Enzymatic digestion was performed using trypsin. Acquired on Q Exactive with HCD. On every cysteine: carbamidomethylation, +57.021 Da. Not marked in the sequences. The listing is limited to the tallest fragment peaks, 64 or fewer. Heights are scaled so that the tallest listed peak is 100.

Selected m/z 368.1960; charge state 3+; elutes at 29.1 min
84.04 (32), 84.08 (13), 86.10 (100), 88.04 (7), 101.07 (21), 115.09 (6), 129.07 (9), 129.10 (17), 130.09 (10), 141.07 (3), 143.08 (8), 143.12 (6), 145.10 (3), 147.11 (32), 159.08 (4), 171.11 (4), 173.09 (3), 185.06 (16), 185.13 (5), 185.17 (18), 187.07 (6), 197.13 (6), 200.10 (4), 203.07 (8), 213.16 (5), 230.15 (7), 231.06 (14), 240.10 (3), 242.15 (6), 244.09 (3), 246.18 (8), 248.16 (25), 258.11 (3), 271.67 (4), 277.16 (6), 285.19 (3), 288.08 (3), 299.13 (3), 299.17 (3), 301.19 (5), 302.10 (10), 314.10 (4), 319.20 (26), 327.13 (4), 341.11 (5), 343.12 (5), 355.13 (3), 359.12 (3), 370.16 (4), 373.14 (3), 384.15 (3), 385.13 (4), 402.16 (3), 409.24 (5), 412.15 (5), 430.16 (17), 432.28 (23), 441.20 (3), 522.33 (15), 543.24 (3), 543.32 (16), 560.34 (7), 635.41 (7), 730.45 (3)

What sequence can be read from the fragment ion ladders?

The neutral mass calculated from the precursor m/z 368.1960 and charge 3+ is 1101.566 Da.

Beginning at water plus a proton (19.018), read the y ions from the C-terminus:
y1 147.11: +128.09 = K
y2 248.16: +101.05 = T
y3 319.20: +71.04 = A
y4 432.28: +113.08 = L/I
y5 560.34: +128.06 = Q
y7 730.45: +170.11 = possibly A + V, or G + L/I (order not shown)
Delta (MH+ - last y): 372.12 = unidentified residues

The b ladder begins at 1.007 (a proton) and is read from the N-terminus:
b2 231.06: +230.05 = possibly D + D
b3 302.10: +71.04 = A
b4 373.14: +71.04 = A
b5 430.16: +57.02 = G
b6 543.24: +113.08 = L/I

That gives <230.05>AAGLQLATK; these steps do not settle the rest. L stands for leucine or isoleucine, which have the same mass.

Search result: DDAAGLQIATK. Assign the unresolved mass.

230.05 = DD (calculated 230.054)
Total: 1101.567 Da calculated, 1101.566 Da from the precursor.

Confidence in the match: secure, 99%
Peaks accounted for:
ion	m/z
y_1	147.11
y_2	248.16
y_3	319.20
y_4	432.28
y_5	560.34
y_7	730.45
b_2	231.06
b_3	302.10
b_4	373.14
b_5	430.16
b_6	543.24
y_1-H2O	129.10
y_1-NH3	130.09
y_2-H2O	230.15
y_3-H2O	301.19
y_5-NH3	543.32
y_5-H2O²⁺	271.67
b_4-H2O	355.13
b_5-H2O	412.15
a_1	88.04
a_2	203.07
a_5	402.16
int(AA-CO)	115.09
int(AG)	129.07
int(AA)	143.08
int(GL-CO)	143.12
int(AT-CO)	145.10
int(DA-CO)	159.08
int(GL)	171.11
int(AT)	173.09
int(IA)	185.13
int(DA)	187.07
int(AAG)	200.10
int(LQ)	242.15
int(DAA)	258.11
int(GLQ)	299.17
immonium Q-NH3	84.04
immonium K-NH3	84.08
immonium L/I	86.10
immonium Q	101.07